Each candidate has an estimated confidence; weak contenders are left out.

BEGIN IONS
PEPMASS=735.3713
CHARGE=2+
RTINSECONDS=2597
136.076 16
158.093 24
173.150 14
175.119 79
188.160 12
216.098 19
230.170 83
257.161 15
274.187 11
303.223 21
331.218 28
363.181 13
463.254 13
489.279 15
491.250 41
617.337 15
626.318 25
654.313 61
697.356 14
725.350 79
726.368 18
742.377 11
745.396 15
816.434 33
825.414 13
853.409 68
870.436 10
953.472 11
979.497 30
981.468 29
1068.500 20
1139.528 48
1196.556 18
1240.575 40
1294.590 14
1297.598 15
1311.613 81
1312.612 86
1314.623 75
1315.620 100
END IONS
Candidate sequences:
1) [+229.1629]-TC[+57.0215]YAQQSQVR [almost certain, 99%]
Theoretical neutral mass: 1468.7296 Da | Error: -1.0 ppm | Matched intensity: 65% | Bonds covered: 9 of 9 | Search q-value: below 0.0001 | Protein: Small ribosomal subunit protein eS1 (RpS3A, P55830) | Organism: Drosophila melanogaster | Order not shown by the fragments: none
Assigned peaks: {"imm Y": 136.08, "y1-NH3": 158.09, "y1": 175.12, "int. QS": 216.10, "tag ion": 230.17, "y2-NH3": 257.16, "y2": 274.19, "a1": 303.22, "b1": 331.22, "a2": 463.25, "y4": 489.28, "b2": 491.25, "y5": 617.34, "a3": 626.32, "b3": 654.31, "a4": 697.36, "b4": 725.35, "prec-H2O^2": 726.37, "y6": 745.40, "y7": 816.43, "a5": 825.41, "b5": 853.41, "a6": 953.47, "y8": 979.50, "b6": 981.47, "b7": 1068.50, "y9": 1139.53, "b8": 1196.56}

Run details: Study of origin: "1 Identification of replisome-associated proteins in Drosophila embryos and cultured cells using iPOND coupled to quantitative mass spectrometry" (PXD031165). The biological source of the sample is Drosophila melanogaster. Sample details: extract: iPOND streptavidin pull-down of EdU-labelled nascent chromatin; multiplexed conditions: EdU pulse and thymidine chase replicates. The digestion used trypsin. The technique used to fragment the peptides was HCD.